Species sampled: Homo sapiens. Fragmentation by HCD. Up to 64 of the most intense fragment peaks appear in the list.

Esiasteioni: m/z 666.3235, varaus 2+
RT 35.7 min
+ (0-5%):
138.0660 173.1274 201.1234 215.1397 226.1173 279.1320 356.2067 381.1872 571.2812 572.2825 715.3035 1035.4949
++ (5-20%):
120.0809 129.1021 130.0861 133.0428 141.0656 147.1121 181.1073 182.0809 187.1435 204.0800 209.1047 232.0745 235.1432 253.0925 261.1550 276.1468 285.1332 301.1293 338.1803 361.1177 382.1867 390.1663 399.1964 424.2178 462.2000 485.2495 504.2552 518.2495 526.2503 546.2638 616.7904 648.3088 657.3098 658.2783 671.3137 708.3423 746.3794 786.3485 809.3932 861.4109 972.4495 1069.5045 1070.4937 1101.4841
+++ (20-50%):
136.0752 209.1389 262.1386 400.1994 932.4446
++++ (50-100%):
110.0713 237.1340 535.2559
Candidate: VYHADSLFHDK
Match probability: 99%
Mass error: +1.4 ppm; Source protein: Anaphase-promoting complex subunit 7 (ANAPC7, Q9UJX3); Residues: 47-57; Species: Homo sapiens; Neutral mass: 1330.632 Da; Order taken from the database: S6-L7
Fragment annotation: H immonium 110.0713 | y9^2+ 535.2559 | y8 932.4446 | b3 400.1994 | Y immonium 136.0752 | y2 262.1386 | y1-H2O 129.1021 | a2 235.1432 | y3 399.1964 | y7 861.4109 | y1 147.1121 | internal YH 301.1293 | internal HA 209.1047 | y9 1069.5045 | y10^2+ 616.7904 | y6 746.3794 | internal HD 253.0925 | F immonium 120.0809 | y1-NH3 130.0861 | b9 1070.4937 | b3-H2O 382.1867 | y4 546.2638 | internal HA-CO 181.1073 | internal FH 285.1332 | p-H2O^2+ 657.3098 | y9-H2O^2+ 526.2503 | internal SLFH 485.2495 | internal SL-CO 173.1274 | y3-H2O 381.1872 | internal SL 201.1234